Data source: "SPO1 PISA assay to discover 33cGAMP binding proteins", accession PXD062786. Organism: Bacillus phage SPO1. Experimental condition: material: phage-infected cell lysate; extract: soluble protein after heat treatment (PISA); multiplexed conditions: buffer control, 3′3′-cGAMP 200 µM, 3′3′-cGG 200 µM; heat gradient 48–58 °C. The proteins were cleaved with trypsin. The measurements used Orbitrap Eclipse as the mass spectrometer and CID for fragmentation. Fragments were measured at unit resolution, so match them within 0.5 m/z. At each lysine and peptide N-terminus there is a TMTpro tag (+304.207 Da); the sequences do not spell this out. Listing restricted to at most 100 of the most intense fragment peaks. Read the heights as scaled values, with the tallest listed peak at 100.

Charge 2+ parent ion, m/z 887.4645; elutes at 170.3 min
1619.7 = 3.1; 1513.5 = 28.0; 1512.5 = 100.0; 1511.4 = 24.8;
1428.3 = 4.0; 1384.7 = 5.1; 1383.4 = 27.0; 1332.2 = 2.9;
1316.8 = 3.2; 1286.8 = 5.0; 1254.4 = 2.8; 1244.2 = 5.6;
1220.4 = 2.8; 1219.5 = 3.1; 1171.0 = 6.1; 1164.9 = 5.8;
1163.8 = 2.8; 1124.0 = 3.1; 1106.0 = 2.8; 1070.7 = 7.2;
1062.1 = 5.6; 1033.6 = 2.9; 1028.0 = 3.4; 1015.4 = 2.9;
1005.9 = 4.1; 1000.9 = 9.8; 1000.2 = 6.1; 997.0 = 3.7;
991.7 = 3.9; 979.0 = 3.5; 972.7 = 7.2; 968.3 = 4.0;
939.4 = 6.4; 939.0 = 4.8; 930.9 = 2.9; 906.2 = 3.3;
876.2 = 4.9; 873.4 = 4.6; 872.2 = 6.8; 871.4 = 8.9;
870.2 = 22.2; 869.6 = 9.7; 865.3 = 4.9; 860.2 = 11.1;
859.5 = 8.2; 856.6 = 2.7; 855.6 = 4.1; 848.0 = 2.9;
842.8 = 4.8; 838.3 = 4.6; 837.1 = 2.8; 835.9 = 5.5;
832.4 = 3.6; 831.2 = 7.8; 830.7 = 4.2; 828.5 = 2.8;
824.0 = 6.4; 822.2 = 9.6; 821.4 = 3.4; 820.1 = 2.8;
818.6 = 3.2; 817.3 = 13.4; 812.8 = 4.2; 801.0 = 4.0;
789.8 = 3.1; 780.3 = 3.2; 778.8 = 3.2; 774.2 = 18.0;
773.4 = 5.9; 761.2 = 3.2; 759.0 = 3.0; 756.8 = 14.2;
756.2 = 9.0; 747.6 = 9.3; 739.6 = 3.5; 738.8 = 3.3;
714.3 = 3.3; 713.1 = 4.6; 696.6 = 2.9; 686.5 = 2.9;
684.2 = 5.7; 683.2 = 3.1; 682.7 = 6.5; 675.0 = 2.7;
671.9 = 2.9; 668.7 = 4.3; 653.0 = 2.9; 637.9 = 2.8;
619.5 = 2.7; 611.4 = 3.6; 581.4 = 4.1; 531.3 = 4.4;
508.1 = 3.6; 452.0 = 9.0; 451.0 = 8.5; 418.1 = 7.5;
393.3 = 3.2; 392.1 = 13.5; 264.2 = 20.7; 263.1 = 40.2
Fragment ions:
263.1,y2
392.1,y3
713.1,y6
1000.2,y9
774.2,b5
831.2,b6
1219.5,b10
1511.4,b12
756.2,b5-H2O
393.3,y3+i
832.4,b6+i
1220.4,b10+i
Sequence: GVLTVGTEGTYEPF (99%)
Elemental formula: C75[13C]7H125N15[15N]2O26 | Bonds covered: 6 of 13 | Precursor neutral mass: 1772.914 Da | Peptide ends: one end was not made by the enzyme